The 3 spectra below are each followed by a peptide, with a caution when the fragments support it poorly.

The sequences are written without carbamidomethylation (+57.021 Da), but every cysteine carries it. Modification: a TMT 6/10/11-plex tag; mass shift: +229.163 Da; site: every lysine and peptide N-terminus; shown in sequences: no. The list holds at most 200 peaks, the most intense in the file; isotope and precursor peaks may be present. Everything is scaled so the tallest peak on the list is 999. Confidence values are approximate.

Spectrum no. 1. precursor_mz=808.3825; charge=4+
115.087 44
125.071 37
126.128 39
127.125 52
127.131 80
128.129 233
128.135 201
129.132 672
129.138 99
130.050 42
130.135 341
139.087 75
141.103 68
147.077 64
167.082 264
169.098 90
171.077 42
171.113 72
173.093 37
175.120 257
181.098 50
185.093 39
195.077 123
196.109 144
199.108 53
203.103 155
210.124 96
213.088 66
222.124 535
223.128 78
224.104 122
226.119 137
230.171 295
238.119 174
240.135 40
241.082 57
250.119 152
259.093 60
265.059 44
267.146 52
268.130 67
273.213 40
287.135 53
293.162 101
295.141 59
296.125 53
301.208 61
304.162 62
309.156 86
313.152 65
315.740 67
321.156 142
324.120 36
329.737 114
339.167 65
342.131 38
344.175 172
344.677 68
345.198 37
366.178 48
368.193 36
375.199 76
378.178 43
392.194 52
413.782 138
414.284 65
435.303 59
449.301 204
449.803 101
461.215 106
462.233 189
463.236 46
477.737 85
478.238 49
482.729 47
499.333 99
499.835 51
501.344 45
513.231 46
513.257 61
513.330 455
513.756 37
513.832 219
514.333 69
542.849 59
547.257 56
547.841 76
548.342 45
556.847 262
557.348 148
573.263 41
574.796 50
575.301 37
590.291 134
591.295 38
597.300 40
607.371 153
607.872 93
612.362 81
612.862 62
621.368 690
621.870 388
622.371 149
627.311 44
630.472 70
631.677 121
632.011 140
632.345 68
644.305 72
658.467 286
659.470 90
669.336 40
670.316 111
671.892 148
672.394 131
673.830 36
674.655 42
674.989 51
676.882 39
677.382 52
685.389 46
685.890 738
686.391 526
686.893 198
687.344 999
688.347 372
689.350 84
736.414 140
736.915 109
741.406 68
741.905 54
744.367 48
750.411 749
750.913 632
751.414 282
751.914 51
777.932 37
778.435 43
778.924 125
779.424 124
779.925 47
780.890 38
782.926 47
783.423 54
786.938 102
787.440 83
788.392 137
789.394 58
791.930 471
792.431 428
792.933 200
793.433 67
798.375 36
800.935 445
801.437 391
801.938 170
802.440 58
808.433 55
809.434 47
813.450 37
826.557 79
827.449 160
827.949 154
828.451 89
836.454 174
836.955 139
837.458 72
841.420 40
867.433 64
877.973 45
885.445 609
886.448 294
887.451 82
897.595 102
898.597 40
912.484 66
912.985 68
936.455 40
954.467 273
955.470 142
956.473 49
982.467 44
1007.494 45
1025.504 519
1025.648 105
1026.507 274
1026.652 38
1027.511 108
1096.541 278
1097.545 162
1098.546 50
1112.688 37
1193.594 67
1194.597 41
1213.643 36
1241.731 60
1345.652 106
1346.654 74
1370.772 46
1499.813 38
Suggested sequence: AKPAAQSEEETATS(ph)PAAS(ph)PTPQSAER
Probability correct: 65%
Runners-up: AKPAAQSEEETAT(ph)SPAAS(ph)PTPQSAER (prob. 20%); AKPAAQSEEET(ph)ATSPAAS(ph)PTPQSAER (prob. 15%)
Explained peaks (top candidate):
y1+	175.12
y2+	304.16
y3+	375.20
y4+	462.23
y5+	590.29
y6+	687.34
y6++	344.18
y7+	788.39
y8+	885.45
b1+	301.21
b2+	658.47
b2++	329.74
b4+	826.56
b4++	413.78
b5+	897.60
b5++	449.30
b6+	1025.65
b6++	513.33
b7+	1112.69
b7++	556.85
b8+	1241.73
b8++	621.37
b9+	1370.77
b9++	685.89
b10+	1499.81
b10++	750.41
b11++	800.94
b12++	836.45
y2-NH3+	287.14
y5-NH3+	573.26
y6-H2O+	669.34
y6-NH3+	670.32
y8-H2O+	867.43
y9-H3PO4+	954.47
y9-H3PO4++	477.74
y10-H3PO4+	1025.50
y10-H3PO4++	513.26
y11-H3PO4+	1096.54
y12-H3PO4+	1193.59
y12-H3PO4++	597.30
b7-H2O++	547.84
b8-H2O++	612.36
b9-H2O++	676.88
b9-NH3++	677.38
b10-H2O++	741.41
b11-H2O++	791.93
b12-H2O++	827.45
b13-H2O++	877.97
a1+	273.21
a2+	630.47
int(PA-CO)	141.10
int(PA)	169.10
int(PT-CO)	171.11
int(TA)	173.09
int(PT-H2O)	181.10
int(PT)	199.11
int(PQ)	226.12
int(PAA)	240.14
int(EE-H2O)	241.08
int(EE)	259.09
int(S(ph)P)	265.06
int(PQS-H2O)	295.14
int(PQS)	313.15
int(PAAQ)	368.19
int(PQSAE)	513.23
whole tag	230.17
reporter ion	126.13
reporter ion	127.13
reporter ion	127.13
reporter ion	128.13
reporter ion	128.14
reporter ion	129.13
reporter ion	129.14
reporter ion	130.14
y6++ M+1	344.68
b4++ M+1	414.28
b5++ M+1	449.80
y4+ M+1	463.24
y9-H3PO4++ M+1	478.24
y10-H3PO4++ M+1	513.76
b6++ M+1	513.83
b6++ M+2	514.33
b7-H2O++ M+1	548.34
b7++ M+1	557.35
y5+ M+1	591.30
b8-H2O++ M+1	612.86
b8++ M+1	621.87
b8++ M+2	622.37
b2+ M+1	659.47
b9++ M+1	686.39
b9++ M+2	686.89
y6+ M+1	688.35
y6+ M+2	689.35
b10-H2O++ M+1	741.91
b10++ M+1	750.91
b10++ M+2	751.41
b10++ M+3	751.91
y7+ M+1	789.39
b11-H2O++ M+1	792.43
b11-H2O++ M+2	792.93
b11-H2O++ M+3	793.43
b11++ M+1	801.44
b11++ M+2	801.94
b11++ M+3	802.44
b12-H2O++ M+1	827.95
b12-H2O++ M+2	828.45
b12++ M+1	836.96
b12++ M+2	837.46
y8+ M+1	886.45
y8+ M+2	887.45
b5+ M+1	898.60
y9-H3PO4+ M+1	955.47
y9-H3PO4+ M+2	956.47
y10-H3PO4+ M+1	1026.51
b6+ M+1	1026.65
y10-H3PO4+ M+2	1027.51
y11-H3PO4+ M+1	1097.55
y11-H3PO4+ M+2	1098.55
y12-H3PO4+ M+1	1194.60

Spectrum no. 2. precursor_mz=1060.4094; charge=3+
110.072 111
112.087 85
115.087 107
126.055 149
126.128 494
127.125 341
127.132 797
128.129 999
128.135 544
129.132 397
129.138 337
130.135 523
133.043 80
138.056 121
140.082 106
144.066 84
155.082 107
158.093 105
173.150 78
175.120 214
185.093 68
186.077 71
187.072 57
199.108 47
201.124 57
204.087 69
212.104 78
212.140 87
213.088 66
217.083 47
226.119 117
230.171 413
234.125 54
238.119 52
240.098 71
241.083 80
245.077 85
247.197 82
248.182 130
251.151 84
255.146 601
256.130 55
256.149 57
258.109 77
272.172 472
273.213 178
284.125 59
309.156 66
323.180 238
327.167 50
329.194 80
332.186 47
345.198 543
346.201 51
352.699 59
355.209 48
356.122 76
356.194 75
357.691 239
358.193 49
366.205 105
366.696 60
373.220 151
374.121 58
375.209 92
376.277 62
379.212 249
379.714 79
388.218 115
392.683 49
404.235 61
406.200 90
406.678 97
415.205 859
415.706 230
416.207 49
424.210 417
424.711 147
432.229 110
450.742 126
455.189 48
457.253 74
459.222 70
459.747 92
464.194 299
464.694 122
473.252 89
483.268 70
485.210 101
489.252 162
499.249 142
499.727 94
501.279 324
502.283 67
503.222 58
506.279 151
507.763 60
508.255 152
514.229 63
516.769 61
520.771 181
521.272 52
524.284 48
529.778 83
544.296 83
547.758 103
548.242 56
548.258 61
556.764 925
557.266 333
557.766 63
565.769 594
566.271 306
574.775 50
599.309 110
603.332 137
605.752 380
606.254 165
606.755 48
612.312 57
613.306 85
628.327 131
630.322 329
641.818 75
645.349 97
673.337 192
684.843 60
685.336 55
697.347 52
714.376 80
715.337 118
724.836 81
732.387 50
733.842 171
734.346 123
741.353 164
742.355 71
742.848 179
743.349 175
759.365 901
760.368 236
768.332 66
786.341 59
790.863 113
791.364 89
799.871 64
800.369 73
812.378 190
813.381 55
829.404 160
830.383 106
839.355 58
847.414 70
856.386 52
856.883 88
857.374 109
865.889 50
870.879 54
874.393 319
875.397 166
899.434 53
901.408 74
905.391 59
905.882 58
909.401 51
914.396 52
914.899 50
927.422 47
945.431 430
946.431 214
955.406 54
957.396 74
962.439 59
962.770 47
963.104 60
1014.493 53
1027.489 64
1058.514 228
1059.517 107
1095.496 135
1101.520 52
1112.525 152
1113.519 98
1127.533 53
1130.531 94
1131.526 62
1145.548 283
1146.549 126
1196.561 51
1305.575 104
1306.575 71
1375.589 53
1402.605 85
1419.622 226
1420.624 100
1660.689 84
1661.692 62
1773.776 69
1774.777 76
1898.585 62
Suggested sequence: DSGRS(ph)DVS(ph)DIGS(ph)DNCSLADEEQTPR
Probability correct: 99%
Runners-up: none
Explained peaks:
y1+	175.12
y2+	272.17
y3+	373.22
y4+	501.28
y5+	630.32
y6+	759.37
y7+	874.39
y8+	945.43
y9+	1058.51
y10+	1145.55
y11+	1305.58
y12+	1419.62
b1+	345.20
b2+	432.23
b3+	489.25
b4+	645.35
b4++	323.18
b5++	406.68
b6++	464.19
y1-NH3+	158.09
y2-NH3+	255.15
y3-H2O+	355.21
y3-NH3+	356.19
y4-H2O+	483.27
y5-H2O+	612.31
y6-H2O+	741.35
y7-H2O+	856.39
y7-NH3+	857.37
y8-H2O+	927.42
y10-H2O+	1127.53
y12-NH3+	1402.61
y15-H3PO4+	1660.69
y16-H3PO4+	1773.78
b4-NH3+	628.33
b5-H3PO4+	714.38
b5-H3PO4++	357.69
b6-H3PO4+	829.40
b6-H3PO4++	415.21
b6-H2O++	455.19
b8-H3PO4++	548.24
b9-H3PO4++	605.75
a2+	404.24
int(AD)	187.07
int(TP)	199.11
int(SL)	201.12
int(DE-CO)	217.08
int(EQ-H2O)	240.10
int(DE)	245.08
int(EQ)	258.11
int(QTP-H2O)	309.16
int(QTP)	327.17
int(DEE)	374.12
imm R-NH3	112.09
imm C(cam)	133.04
whole tag	230.17
reporter ion	126.13
reporter ion	127.13
reporter ion	127.13
reporter ion	128.13
reporter ion	128.14
reporter ion	129.13
reporter ion	129.14
reporter ion	130.14
y2-NH3+ M+1	256.15
b1+ M+1	346.20
b5-H3PO4++ M+1	358.19
b6-H3PO4++ M+1	415.71
b6-H3PO4++ M+2	416.21
b6++ M+1	464.69
y4+ M+1	502.28
b9-H3PO4++ M+1	606.25
b9-H3PO4++ M+2	606.76
y6-H2O+ M+1	742.36
y6+ M+1	760.37
y7+ M+1	875.40
y8+ M+1	946.43
y9+ M+1	1059.52
y10+ M+1	1146.55
y11+ M+1	1306.58
y12+ M+1	1420.62
y15-H3PO4+ M+1	1661.69
y16-H3PO4+ M+1	1774.78

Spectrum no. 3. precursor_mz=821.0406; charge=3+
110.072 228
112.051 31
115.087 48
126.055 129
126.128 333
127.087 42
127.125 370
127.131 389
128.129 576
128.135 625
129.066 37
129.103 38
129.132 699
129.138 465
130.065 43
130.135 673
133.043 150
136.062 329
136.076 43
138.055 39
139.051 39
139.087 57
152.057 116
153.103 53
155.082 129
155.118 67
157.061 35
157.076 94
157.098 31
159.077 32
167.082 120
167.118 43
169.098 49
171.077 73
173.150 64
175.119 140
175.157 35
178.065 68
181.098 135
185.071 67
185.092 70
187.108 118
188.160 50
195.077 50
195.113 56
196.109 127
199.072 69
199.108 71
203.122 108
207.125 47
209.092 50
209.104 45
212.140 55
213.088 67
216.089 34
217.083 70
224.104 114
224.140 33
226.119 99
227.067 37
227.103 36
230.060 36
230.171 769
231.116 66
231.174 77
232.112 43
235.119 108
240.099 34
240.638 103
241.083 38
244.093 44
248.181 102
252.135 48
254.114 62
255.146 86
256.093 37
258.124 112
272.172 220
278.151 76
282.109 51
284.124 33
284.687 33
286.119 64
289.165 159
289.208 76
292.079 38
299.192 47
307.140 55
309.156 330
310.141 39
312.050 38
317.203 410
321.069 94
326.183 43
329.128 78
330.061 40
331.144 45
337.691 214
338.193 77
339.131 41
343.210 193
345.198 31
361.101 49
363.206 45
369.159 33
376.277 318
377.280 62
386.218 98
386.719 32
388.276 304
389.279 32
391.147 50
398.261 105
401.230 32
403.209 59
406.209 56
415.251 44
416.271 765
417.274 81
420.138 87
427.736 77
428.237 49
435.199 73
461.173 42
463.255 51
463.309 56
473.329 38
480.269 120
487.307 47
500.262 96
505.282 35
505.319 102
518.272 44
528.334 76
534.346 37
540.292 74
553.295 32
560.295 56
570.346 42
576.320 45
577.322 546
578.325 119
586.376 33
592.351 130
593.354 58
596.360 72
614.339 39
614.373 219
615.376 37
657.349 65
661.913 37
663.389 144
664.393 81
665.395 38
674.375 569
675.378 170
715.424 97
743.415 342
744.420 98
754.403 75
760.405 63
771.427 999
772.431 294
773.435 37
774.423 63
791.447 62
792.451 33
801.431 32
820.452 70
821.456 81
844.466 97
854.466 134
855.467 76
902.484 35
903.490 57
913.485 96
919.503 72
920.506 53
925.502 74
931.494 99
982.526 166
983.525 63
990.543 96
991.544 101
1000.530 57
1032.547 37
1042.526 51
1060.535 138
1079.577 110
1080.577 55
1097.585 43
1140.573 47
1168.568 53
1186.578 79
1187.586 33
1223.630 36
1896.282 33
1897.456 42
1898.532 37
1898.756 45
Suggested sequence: SVPTETSEGS(ph)PGAT(ph)PPPHAPR
Probability correct: 98%
Runners-up: none
Explained peaks:
y1+	175.12
y2+	272.17
y3+	343.21
y4+	480.27
y4++	240.64
y5+	577.32
y5++	289.17
y6+	674.38
y6++	337.69
y7+	771.43
y7++	386.22
b1+	317.20
b2+	416.27
b4+	614.37
b5+	743.42
b6+	844.47
b7+	931.49
b8+	1060.54
y2-NH3+	255.15
y3-NH3+	326.18
y5-NH3+	560.30
y6-NH3+	657.35
y7-NH3+	754.40
y8-H3PO4+	854.47
y8-H3PO4++	427.74
y9-H3PO4+	925.50
y10-H3PO4+	982.53
y11-H3PO4+	1079.58
y11-H3PO4++	540.29
b2-H2O+	398.26
b4-H2O+	596.36
b7-H2O+	913.49
b8-H2O+	1042.53
b10-H3PO4+	1186.58
a1+	289.21
a2+	388.28
a4+	586.38
a5+	715.42
a7+	903.49
a8+	1032.55
int(PG-CO)	127.09
int(GA)	129.07
int(PG)	155.08
int(PP-CO)	167.12
int(AP)	169.10
int(PT-H2O)	181.10
int(PP)	195.11
int(SE-H2O)	199.07
int(PT)	199.11
int(PH-CO)	207.13
int(HA)	209.10
int(SE)	217.08
int(PGA)	226.12
int(PH)	235.12
int(PPHA)	403.21
int(PPPHA)	500.26
imm H	110.07
whole tag	230.17
reporter ion	126.13
reporter ion	127.13
reporter ion	127.13
reporter ion	128.13
reporter ion	128.14
reporter ion	129.13
reporter ion	129.14
reporter ion	130.14
whole tag M+1	231.17
y6++ M+1	338.19
y7++ M+1	386.72
a2+ M+1	389.28
b2+ M+1	417.27
y8-H3PO4++ M+1	428.24
y5+ M+1	578.33
b4+ M+1	615.38
y6+ M+1	675.38
b5+ M+1	744.42
y7+ M+1	772.43
y7+ M+2	773.44
y8-H3PO4+ M+1	855.47
y10-H3PO4+ M+1	983.53
y11-H3PO4+ M+1	1080.58
b10-H3PO4+ M+1	1187.59

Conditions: organism=Mus musculus.